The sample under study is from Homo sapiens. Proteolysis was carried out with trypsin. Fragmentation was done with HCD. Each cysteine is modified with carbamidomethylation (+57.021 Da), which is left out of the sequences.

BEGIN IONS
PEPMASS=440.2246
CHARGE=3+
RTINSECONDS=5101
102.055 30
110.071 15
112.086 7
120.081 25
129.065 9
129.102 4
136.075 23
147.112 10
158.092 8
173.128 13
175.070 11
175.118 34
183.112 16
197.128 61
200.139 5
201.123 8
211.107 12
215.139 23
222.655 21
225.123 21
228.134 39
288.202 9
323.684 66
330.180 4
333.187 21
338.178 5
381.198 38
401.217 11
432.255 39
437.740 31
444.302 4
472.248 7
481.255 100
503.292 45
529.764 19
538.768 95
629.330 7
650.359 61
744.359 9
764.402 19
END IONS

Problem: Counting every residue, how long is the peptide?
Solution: Number of residues: 11.

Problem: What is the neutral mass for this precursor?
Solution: Result 1317.652 Da; calc: (m/z − 1.00728) × 3.

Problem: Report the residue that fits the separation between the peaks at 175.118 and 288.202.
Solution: The gap is 113.084, which matches leucine or isoleucine (L/I), residue mass 113.084.

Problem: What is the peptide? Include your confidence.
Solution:
* ELDSLN[Deamidated]SDRLR (confidence 0.99)

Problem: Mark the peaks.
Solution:
m/z 481.255: y8^2
m/z 538.768: y9^2
m/z 323.684: y5^2
m/z 381.198: y6^2
m/z 175.118: y1
m/z 437.740: y7^2
m/z 102.055: a1
m/z 215.139: a2
m/z 225.123: b2-H2O
m/z 222.655: y3^2
m/z 529.764: y9-H2O^2
m/z 183.112: internal SL-H2O
m/z 173.128: internal SL-CO
m/z 744.359: y6-NH3
m/z 288.202: y2
m/z 201.123: internal SL
m/z 158.092: y1-NH3
m/z 472.248: y8-H2O^2
m/z 629.330: y5-NH3
m/z 112.086: immonium R-NH3
m/z 444.302: y3